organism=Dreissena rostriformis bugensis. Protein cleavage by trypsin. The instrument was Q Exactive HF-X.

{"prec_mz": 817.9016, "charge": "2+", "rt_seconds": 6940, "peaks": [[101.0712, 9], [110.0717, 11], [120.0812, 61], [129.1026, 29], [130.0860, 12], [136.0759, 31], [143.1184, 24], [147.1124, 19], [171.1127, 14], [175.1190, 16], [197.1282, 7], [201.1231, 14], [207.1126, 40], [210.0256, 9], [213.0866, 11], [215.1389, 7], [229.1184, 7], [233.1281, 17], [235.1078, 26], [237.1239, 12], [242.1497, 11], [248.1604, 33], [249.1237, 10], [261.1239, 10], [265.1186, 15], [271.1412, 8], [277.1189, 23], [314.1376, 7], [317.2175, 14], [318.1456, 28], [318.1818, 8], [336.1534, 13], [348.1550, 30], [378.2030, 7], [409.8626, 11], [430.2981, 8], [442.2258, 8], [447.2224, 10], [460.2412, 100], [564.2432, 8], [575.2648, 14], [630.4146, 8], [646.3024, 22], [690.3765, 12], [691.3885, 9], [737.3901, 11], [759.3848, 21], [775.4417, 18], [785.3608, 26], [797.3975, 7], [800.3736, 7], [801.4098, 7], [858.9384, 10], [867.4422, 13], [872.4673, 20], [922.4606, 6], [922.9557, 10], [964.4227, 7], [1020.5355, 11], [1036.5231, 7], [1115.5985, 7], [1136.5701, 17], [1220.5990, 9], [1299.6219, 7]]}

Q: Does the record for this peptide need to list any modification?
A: None to report.

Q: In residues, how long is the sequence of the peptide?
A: Residue count: 14.

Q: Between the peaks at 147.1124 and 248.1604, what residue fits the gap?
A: The step is 101.0480; threonine (T) has residue mass 101.0477 and matches it.

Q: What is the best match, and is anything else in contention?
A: SFTYTYLLADPDTK
Posterior probability: 99%

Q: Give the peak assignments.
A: immonium F 120.08; y1-H2O 129.10; y1-NH3 130.09; immonium Y 136.08; y1 147.11; a2 207.11; int(DP) 213.09; b2 235.11; int(TY-CO) 237.12; y2 248.16; int(FT) 249.12; int(TY) 265.12; b3-H2O 318.15; b3 336.15; int(TYL) 378.20; y4-H2O 442.23; y4 460.24; y5 575.26; y6 646.30; y7 759.38; y8 872.47; y10 1136.57
Probable second peptide in the scan: AVFEAAQPYTDAANAHYSILGLK, charge 3, m/z 817.42; its peaks: b2 171.11; y3 317.22; b3 318.18; y4 430.30; b4 447.22; y6 630.41